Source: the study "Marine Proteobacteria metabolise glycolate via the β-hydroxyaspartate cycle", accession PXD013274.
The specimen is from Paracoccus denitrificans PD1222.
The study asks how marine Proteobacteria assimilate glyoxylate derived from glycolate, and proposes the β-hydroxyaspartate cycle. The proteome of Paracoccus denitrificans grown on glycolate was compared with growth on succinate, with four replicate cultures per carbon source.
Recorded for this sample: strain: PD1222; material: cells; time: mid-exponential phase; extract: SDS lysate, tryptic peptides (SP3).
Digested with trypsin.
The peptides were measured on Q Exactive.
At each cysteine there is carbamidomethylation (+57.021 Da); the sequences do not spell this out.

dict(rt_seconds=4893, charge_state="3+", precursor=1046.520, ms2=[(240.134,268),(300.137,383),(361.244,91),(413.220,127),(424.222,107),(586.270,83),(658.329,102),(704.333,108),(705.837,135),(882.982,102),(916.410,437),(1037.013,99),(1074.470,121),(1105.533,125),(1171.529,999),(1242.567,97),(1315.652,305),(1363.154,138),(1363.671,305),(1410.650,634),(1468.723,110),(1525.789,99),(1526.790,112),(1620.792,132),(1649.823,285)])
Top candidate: AMPLPDAASAADHVVAPIPAAPSAPDQQGESR, very likely
Modifications: none; Formula: C134H213N39O46S; Calculated monoisotopic mass: 3136.5248 Da; Intensity explained: 67%; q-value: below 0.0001; Measured neutral mass: 3136.538 Da; Order taken from the database: A1-P3, P5-A16, P17-I18, P19-A20, S23-A24, P25-D26, Q27-R32
Annotated peaks: 240.134: internal PAA; 300.137: b3; 413.220: b4; 586.270: y11++; 704.333: y6; 705.837: y14++; 916.410: y8; 1074.470: y10; 1171.529: y11; 1242.567: y12; 1363.154: y28++; 1410.650: y14; 1620.792: y16